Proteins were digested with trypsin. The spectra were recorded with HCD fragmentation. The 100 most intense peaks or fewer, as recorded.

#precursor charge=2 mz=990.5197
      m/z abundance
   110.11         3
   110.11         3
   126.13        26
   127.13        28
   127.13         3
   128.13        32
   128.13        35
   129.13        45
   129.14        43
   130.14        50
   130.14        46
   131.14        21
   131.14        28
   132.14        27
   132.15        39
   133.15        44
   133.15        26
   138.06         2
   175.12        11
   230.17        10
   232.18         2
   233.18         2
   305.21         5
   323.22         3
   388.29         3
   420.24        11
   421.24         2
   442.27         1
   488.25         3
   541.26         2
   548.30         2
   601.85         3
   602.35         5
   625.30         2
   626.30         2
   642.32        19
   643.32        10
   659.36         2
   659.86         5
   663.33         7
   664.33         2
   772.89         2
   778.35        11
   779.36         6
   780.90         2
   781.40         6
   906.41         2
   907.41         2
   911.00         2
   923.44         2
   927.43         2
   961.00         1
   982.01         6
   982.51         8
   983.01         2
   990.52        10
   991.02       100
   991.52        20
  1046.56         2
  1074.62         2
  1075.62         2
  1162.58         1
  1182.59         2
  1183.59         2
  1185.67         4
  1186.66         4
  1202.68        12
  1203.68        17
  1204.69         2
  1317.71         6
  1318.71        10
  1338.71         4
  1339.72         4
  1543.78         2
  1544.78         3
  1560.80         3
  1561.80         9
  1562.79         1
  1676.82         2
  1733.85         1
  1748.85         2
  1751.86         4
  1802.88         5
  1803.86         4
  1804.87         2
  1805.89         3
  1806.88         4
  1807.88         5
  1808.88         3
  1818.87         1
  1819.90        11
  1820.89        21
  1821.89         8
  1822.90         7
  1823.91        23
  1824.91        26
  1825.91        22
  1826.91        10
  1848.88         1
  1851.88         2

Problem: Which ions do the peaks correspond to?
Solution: [(126.13, "reporter ion"), (127.13, "reporter ion"), (127.13, "reporter ion"), (128.13, "reporter ion"), (128.13, "reporter ion"), (129.13, "reporter ion"), (129.14, "reporter ion"), (130.14, "reporter ion"), (130.14, "reporter ion"), (131.14, "reporter ion"), (131.14, "reporter ion"), (132.14, "reporter ion"), (132.15, "reporter ion"), (133.15, "reporter ion"), (133.15, "reporter ion"), (175.12, "y1"), (305.21, "whole tag"), (420.24, "b1"), (421.24, "b1 isotope"), (488.25, "y4"), (548.30, "b2"), (601.85, "y8^2+"), (602.35, "y8^2+ isotope"), (625.30, "y6-NH3"), (626.30, "y6-NH3 isotope"), (642.32, "y6"), (643.32, "y6 isotope"), (659.36, "y9^2+"), (663.33, "b3"), (664.33, "b3 isotope"), (778.35, "b4"), (779.36, "b4 isotope"), (780.90, "y11^2+"), (906.41, "b5"), (907.41, "b5 isotope"), (982.01, "prec-NH3^2+"), (982.51, "prec-NH3^2+ isotope"), (983.01, "prec-NH3^2+ 2nd isotope"), (990.52, "prec^2+"), (1074.62, "y7"), (1185.67, "y8-NH3"), (1202.68, "y8"), (1203.68, "y8 isotope"), (1204.69, "y8 2nd isotope"), (1317.71, "y9"), (1338.71, "b6"), (1339.72, "b6 isotope"), (1543.78, "y11-NH3"), (1544.78, "y11-NH3 isotope"), (1560.80, "y11")]

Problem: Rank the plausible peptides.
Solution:
- [+304.2071]-DQDDQK[+304.2071]PGPSER [0.99]

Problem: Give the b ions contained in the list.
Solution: b1, b2, b3, b4, b5 and b6.

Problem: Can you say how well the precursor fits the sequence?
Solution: Calculated m/z 990.5175 implies an error of +2.2 ppm.